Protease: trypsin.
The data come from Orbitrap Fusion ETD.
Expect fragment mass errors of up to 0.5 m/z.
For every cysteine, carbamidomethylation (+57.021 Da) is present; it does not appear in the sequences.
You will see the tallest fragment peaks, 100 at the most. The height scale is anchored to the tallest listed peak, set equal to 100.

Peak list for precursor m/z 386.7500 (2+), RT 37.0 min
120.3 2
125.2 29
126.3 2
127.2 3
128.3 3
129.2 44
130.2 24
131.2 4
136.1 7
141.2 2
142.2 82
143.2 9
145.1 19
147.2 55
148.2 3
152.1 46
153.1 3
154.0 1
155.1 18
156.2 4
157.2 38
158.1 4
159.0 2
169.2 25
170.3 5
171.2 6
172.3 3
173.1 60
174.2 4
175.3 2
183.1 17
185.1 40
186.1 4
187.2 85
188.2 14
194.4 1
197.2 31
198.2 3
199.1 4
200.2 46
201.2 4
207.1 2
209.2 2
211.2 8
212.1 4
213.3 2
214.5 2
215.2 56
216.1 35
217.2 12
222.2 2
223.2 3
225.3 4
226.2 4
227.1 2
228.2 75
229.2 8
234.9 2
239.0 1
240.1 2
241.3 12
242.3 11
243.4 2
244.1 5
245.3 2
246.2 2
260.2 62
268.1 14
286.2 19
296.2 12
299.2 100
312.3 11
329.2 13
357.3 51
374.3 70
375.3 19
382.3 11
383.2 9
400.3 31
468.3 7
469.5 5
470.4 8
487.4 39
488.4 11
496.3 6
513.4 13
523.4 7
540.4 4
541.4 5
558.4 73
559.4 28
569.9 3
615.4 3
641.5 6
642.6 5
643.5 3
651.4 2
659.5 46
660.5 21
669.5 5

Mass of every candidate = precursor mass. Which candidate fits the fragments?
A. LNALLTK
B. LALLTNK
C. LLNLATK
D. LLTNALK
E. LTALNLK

E, LTALNLK. For the b and y ions, the match counts are 4 for A, 3 for B, 3 for C, 6 for D and 10 for E.

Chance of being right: 99%
Identified fragments:
| m/z | ion |
|---|---|
| 129.2 | y1-H2O |
| 147.2 | y1 |
| 187.2 | a2 |
| 197.2 | b2-H2O |
| 215.2 | b2 |
| 260.2 | y2 |
| 286.2 | b3 |
| 374.3 | y3 |
| 375.3 | y3 iso1 |
| 470.4 | y4-NH3 |
| 487.4 | y4 |
| 488.4 | y4 iso1 |
| 496.3 | b5-NH3 |
| 513.4 | b5 |
| 541.4 | y5-NH3 |
| 558.4 | y5 |
| 559.4 | y5 iso1 |
| 641.5 | y6-H2O |
| 659.5 | y6 |
| 660.5 | y6 iso1 |